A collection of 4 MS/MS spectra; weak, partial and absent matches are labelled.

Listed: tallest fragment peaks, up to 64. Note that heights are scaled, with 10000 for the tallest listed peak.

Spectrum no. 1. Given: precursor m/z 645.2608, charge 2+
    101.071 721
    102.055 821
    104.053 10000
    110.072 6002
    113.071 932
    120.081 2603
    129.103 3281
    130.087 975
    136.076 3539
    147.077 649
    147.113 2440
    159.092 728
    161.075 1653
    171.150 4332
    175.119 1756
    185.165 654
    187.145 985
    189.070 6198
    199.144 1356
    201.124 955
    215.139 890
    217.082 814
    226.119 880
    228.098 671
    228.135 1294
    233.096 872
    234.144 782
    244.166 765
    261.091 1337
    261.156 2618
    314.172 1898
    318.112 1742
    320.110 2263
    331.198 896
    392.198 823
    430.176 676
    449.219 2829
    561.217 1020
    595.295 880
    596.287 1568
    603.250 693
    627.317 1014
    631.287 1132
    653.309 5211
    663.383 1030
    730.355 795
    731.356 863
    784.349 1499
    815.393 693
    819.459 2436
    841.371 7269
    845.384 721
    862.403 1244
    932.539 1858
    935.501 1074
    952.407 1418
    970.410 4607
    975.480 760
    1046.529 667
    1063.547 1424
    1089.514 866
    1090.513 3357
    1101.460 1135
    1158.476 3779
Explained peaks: y1 147.113 | y2 261.156 | y3 392.198 | y4 449.219 | y5 596.287 | y6 653.309 | y7 784.349 | y8 841.371 | y9 970.410 | y10 1101.460 | y11 1158.476 | b2 189.070 | b3 320.110 | y1-18 129.103 | y1-17 130.087 | y9-18 952.407 | a2 161.075 | int. ME-28 233.096 | int. ME 261.091 | int. GME 318.112 | immonium E 102.055 | immonium M 104.053 | immonium F 120.081
First choice: MGMEGMGFGMNK, confident
Chemical formula: C52H84N14O16S4; Cleavages seen: 11 of 11; Protein's organism: Gallus gallus

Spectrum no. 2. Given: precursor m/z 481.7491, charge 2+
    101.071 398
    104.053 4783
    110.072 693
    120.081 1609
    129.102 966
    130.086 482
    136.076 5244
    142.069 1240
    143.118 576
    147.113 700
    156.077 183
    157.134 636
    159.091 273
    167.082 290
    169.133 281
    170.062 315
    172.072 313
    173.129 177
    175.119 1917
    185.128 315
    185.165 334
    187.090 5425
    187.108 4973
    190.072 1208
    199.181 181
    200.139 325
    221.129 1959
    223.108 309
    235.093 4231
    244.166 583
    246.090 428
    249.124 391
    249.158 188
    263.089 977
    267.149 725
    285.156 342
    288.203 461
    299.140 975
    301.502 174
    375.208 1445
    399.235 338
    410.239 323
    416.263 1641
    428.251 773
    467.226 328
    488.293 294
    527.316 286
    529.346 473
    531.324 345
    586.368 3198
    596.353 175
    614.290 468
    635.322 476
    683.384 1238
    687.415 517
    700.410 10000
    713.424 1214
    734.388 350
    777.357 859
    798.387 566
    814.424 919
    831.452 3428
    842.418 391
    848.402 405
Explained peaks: y1 175.119 | y2 288.203 | y3 416.263 | y4 529.346 | y5 586.368 | y6 700.410 | y7 831.452 | b2 263.089 | y3-17 399.235 | y6-17 683.384 | y7-17 814.424 | a2 235.093 | int. NG 172.072 | int. MN 246.090 | int. NGI 285.156 | immonium Q 101.071 | immonium M 104.053
First choice: MMNGIQLR, confident
Chemical formula: C39H71N13O11S2; Cleavages seen: 7 of 7; Protein's organism: Gallus gallus

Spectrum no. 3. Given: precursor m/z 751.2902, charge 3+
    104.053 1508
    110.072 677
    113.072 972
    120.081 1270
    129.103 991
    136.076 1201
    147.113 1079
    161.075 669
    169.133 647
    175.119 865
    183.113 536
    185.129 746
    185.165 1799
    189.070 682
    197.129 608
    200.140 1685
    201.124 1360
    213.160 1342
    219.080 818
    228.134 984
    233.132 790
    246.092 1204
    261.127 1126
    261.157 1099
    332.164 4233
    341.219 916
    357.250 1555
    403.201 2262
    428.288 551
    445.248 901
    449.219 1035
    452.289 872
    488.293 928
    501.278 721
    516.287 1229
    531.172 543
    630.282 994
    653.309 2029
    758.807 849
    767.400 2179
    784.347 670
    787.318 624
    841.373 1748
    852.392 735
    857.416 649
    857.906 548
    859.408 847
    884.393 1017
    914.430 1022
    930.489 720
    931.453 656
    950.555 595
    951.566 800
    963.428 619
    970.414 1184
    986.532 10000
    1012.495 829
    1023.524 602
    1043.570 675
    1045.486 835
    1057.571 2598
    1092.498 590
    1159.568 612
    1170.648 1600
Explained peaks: y1 147.113 | y2 261.157 | y4 449.219 | y6 653.309 | y7 784.347 | y8 841.373 | y9 970.414 | y15^2 758.807 | y16^2 787.318 | b2 189.070 | b3 246.092 | y1-18 129.103 | b6-17 531.172 | a2 161.075 | immonium M 104.053 | immonium F 120.081
First choice: GMGMGNMGPGGMGM(ox)EGMGFGMNK, possible or GMGMGNMGPGGM(ox)GMEGMGFGMNK, unlikely
These differ only in where the modification sits.
Protein's organism: Gallus gallus

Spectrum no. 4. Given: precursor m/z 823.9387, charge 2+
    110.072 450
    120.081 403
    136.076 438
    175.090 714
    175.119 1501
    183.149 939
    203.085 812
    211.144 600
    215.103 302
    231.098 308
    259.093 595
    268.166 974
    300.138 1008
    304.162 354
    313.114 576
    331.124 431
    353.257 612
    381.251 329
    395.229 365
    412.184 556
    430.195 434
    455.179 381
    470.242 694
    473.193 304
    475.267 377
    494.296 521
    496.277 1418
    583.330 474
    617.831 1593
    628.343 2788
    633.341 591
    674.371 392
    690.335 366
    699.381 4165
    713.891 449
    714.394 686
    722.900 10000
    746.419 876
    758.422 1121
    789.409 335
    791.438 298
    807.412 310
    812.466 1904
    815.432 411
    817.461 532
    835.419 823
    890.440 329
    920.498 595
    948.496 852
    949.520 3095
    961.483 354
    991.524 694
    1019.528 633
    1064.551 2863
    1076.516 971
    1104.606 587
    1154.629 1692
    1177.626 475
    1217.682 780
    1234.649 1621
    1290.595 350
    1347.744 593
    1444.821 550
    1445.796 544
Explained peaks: y1 175.119 | y2 304.162 | y5 628.343 | y6 699.381 | y7 812.466 | y8 949.520 | y8^2 475.267 | y9 1064.551 | y10 1177.626 | y11 1234.649 | y11^2 617.831 | y12 1347.744 | y12^2 674.371 | y13^2 722.900 | y14^2 758.422 | b2 203.085 | b3 300.138 | b5 470.242 | b6 583.330 | b8 835.419 | b9 948.496 | b10 1019.528 | y13-18^2 713.891 | y13-17^2 714.394 | a2 175.090 | a9 920.498 | precursor-17^2 815.432 | int. PL-28 183.149 | int. PL 211.144 | int. PLG 268.166 | int. PLGI 381.251 | int. PLGID 496.277 | int. PLGIDH 633.341 | immonium H 110.072
First choice: MAPLGIDHIAPNIER, confident
Chemical formula: C72H119N21O21S; Cleavages seen: 12 of 14; Protein's organism: Gallus gallus

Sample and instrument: Sample conditions: organism: Gallus gallus; fraction: high-pH fraction 7. Digestion of the proteins employed trypsin. Tandem mass spectra were obtained on Q Exactive by means of HCD fragmentation.